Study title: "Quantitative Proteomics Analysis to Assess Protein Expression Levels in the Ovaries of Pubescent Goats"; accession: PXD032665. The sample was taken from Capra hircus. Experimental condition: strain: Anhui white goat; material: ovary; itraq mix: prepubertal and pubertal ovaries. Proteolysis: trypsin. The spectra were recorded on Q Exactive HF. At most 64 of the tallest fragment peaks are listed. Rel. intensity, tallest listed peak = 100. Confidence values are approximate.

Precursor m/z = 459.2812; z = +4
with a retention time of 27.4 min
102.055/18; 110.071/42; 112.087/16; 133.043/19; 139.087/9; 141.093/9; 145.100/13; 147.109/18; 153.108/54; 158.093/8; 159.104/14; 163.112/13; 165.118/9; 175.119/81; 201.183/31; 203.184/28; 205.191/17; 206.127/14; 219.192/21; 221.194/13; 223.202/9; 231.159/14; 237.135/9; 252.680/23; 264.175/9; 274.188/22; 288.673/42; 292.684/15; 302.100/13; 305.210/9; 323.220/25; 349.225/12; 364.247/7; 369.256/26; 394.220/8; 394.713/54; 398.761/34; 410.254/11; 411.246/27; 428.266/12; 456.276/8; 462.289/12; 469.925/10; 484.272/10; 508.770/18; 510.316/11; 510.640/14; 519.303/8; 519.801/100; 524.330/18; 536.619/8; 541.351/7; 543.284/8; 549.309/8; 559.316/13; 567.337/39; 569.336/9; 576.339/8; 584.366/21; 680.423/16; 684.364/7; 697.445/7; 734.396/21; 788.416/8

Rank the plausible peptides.
(itraq8)-K(itraq8)GEDVLGPVRR (confidence 0.99)

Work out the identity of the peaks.
imm E = 102.055, imm R-17 = 112.087, y1-17 = 158.093, y1 = 175.119, y4(2+) = 264.175, y5(2+) = 292.684, int GED = 302.100, tag ion = 305.210, y6(2+) = 349.225, b1(2+) = 369.256, y7(2+) = 398.761, y8(2+) = 456.276, b3(2+) = 462.289, y4-17 = 510.316, b4(2+) = 519.801, y10(2+) = 549.309, y5-17 = 567.337, b5(2+) = 569.336, y5 = 584.366, y6-17 = 680.423, y6 = 697.445

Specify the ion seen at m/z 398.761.
The peak at m/z 398.761 is assigned to y7(2+), which represents the last 7 residues (VLGPVRR), charge 2+.

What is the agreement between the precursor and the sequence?
The calculated m/z comes out at 459.2834, for an error of -4.8 ppm.

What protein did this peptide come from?
Methionine--tRNA ligase, cytoplasmic (MARS1, A0A8C2S5D8), residues 109 to 119.